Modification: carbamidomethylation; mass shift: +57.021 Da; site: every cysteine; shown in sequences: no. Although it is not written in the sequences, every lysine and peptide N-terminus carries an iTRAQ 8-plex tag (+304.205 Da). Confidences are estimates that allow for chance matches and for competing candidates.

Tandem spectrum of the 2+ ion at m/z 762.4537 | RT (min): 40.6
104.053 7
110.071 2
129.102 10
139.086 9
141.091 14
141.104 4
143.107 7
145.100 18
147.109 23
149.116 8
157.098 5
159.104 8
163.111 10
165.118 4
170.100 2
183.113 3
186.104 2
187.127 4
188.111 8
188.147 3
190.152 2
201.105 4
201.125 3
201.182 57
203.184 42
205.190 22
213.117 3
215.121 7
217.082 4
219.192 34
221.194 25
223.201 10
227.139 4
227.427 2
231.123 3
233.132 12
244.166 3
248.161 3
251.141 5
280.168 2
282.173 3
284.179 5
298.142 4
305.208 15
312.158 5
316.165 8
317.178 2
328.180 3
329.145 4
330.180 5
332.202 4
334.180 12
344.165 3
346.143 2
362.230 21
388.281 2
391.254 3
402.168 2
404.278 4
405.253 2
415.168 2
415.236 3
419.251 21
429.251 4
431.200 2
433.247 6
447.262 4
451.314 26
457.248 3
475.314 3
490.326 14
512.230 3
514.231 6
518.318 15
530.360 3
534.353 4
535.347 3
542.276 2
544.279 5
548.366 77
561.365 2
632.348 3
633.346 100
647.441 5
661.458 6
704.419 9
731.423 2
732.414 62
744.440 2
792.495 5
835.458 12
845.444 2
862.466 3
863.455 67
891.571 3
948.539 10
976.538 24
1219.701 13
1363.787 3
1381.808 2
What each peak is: 451.314 is y1 +K, 548.366 is y2 +P, 661.458 is y3 +L, 792.495 is y4 +M, 891.571 is y5 +V, 362.230 is b1 +G, 419.251 is b2 +G, 518.318 is b3 +V, 633.346 is b4 +D, 732.414 is b5 +V, 863.455 is b6 +M, 976.538 is b7 +L, 530.360 is y2-H2O, 845.444 is b6-H2O, 391.254 is a2, 490.326 is a3, 704.419 is a5, 835.458 is a6, 948.539 is a7, 129.102 is int(GV-CO), 157.098 is int(GV), 346.143 is int(DVM), 104.053 is imm M, 305.208 is whole tag
Assignment: GGVDVMLPK
Estimated confidence: high
Elemental formula: C54[13C]14H118N16[15N]2O18S | Bonds covered: 8 of 8 | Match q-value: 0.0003 | Protein: AHNAK nucleoprotein (AHNAK, A0A452EQJ4) | Protein's organism: Capra hircus | Observed mass: 1522.893 Da

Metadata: The sample was taken from Capra hircus. Digestion protease: trypsin. Which instrument? Q Exactive HF.